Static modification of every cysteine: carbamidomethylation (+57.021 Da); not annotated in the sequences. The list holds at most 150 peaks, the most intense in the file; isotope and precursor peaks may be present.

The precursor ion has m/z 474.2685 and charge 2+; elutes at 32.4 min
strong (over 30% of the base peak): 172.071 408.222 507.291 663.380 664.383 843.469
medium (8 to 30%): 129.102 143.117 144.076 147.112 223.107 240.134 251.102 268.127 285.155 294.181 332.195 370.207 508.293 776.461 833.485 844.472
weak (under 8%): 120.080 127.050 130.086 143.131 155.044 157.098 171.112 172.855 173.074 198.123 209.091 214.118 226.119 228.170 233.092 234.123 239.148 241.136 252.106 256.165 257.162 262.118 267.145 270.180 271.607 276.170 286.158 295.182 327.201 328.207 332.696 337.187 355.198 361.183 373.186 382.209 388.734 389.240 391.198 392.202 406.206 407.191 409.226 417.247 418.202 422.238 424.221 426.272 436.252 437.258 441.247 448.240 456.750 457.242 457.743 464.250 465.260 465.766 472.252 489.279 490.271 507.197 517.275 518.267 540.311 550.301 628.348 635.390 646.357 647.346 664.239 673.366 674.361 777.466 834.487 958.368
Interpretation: NGIK[+27.9949]VNFK
Est. probability: 90%
Monoisotopic mass: 946.5236 Da
Error: -1.2 ppm
Backbone bonds with an ion: 7 of 7
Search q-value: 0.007
Protein: Green fluorescent protein (GFP, P42212)
Protein positions: 159-166
Protein's organism: Aequorea victoria
Precursor neutral mass: 946.522 Da
Peaks accounted for:
m/z 147.112: y1
m/z 294.181: y2
m/z 408.222: y3
m/z 507.291: y4
m/z 663.380: y5
m/z 332.195: y5 2+
m/z 776.461: y6
m/z 388.734: y6 2+
m/z 833.485: y7
m/z 417.247: y7 2+
m/z 172.071: b2
m/z 285.155: b3
m/z 441.247: b4
m/z 540.311: b5
m/z 129.102: y1-H2O
m/z 130.086: y1-NH3
m/z 276.170: y2-H2O
m/z 391.198: y3-NH3
m/z 489.279: y4-H2O
m/z 646.357: y5-NH3
m/z 155.044: b2-NH3
m/z 267.145: b3-H2O
m/z 268.127: b3-NH3
m/z 424.221: b4-NH3
m/z 144.076: a2
m/z 257.162: a3
m/z 465.260: p-H2O 2+
m/z 143.117: int. GI-CO
m/z 171.112: int. GI
m/z 214.118: int. VN
m/z 228.170: int. K[+27.9949]V-CO
m/z 234.123: int. NF-CO
m/z 256.165: int. K[+27.9949]V
m/z 262.118: int. NF
m/z 270.180: int. IK[+27.9949]
m/z 327.201: int. GIK[+27.9949]
m/z 361.183: int. VNF
m/z 370.207: int. K[+27.9949]VN
m/z 426.272: int. GIK[+27.9949]V
m/z 517.275: int. K[+27.9949]VNF
m/z 120.080: immonium F
m/z 173.074: b2 isotope
m/z 286.158: b3 isotope
m/z 295.182: y2 isotope
m/z 328.207: int. GIK[+27.9949] isotope
m/z 332.696: y5 2+ isotope
m/z 392.202: y3-NH3 isotope
m/z 409.226: y3 isotope
m/z 508.293: y4 isotope
m/z 664.383: y5 isotope
m/z 777.466: y6 isotope
m/z 834.487: y7 isotope

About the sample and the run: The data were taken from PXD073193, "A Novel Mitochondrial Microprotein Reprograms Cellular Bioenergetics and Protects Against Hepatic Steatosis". Material from Homo sapiens was analysed. Sample details: extract: immunoprecipitate, in-gel tryptic digest. The digesting enzyme was trypsin. Spectra were recorded on Orbitrap Exploris 480 using HCD fragmentation.